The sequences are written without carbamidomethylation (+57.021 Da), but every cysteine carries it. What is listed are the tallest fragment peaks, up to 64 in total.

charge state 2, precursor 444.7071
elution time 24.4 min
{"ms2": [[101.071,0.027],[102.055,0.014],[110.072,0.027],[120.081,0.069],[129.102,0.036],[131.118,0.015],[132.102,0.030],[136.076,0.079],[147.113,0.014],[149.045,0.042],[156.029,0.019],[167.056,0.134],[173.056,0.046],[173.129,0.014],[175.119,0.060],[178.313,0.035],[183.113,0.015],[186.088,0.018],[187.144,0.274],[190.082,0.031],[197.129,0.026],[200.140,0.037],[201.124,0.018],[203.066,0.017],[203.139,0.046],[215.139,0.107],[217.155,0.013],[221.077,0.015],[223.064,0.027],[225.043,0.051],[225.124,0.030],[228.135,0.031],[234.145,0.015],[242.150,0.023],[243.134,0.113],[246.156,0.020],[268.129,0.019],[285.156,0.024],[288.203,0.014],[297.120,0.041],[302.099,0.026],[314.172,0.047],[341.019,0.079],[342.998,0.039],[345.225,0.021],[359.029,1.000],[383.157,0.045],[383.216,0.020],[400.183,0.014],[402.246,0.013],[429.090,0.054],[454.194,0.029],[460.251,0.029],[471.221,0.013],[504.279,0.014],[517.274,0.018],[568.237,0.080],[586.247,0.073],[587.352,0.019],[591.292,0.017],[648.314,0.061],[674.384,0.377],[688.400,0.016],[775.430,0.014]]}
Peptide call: QGVDADING, probability 0.85
Modified residues: none; Elemental formula: C35H57N11O16; Error: +1.3 ppm; Explained intensity: 11%; Bond coverage: 6 of 8; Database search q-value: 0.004; Protein match: Keratin, type I cytoskeletal 9 (KRT9, P35527); Taxon: Homo sapiens; Neutral mass: 887.400 Da; Termini: one end was not made by the enzyme
Assignments: y2 (190.08); b2 (186.09); b3 (285.16); b4 (400.18); b5 (471.22); b6 (586.25); y2-NH3 (173.06); b3-NH3 (268.13); b4-NH3 (383.16); b5-NH3 (454.19); b6-H2O (568.24); a1 (101.07)

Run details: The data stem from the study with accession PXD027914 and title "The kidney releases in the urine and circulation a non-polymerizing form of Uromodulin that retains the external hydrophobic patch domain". In terms of species, the sample is from Homo sapiens. Sample details: method: Orbitrap Fusion Lumos, trypsin digest, EThcD. Cleaved with trypsin. Spectra were acquired by HCD fragmentation.